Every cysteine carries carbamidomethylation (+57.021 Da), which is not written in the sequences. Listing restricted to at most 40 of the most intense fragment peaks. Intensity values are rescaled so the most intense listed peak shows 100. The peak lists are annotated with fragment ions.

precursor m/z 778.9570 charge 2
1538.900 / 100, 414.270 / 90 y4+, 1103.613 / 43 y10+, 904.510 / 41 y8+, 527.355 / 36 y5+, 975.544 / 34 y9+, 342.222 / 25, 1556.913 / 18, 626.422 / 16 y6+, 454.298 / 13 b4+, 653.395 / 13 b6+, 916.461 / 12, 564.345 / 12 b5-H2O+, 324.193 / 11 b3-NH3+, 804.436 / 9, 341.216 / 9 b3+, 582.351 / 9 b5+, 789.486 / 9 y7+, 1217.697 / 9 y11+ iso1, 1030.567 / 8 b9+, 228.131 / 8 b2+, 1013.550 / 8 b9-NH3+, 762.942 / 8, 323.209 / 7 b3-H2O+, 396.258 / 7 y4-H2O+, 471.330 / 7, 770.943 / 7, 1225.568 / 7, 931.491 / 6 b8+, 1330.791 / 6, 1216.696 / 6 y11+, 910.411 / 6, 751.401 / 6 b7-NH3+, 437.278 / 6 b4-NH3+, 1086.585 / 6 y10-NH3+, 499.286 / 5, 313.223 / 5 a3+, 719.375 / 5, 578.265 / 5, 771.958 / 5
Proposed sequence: QVLLQADYVLPLGK, probability 99%
Modified residues: none
Formula: C73H121N17O20
Mass error: +1.3 ppm
Intensity explained: 65%
Bond coverage: 9 of 13
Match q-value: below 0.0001
Protein match: Outer membrane receptor for ferrienterochelin and colicins (SAMN05444388_102341, A0A1M5J1B1)
Protein's organism: Flavobacterium johnsoniae
Precursor neutral mass: 1555.899 Da
Order not shown by the fragments: Q1-V2, P11-K14

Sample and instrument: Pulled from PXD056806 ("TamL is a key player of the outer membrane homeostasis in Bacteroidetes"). Organism(s): Flavobacterium johnsoniae. Sample details: medium: CYE medium. Enzyme used for proteolysis: trypsin. Mass spectrometer: timsTOF Pro.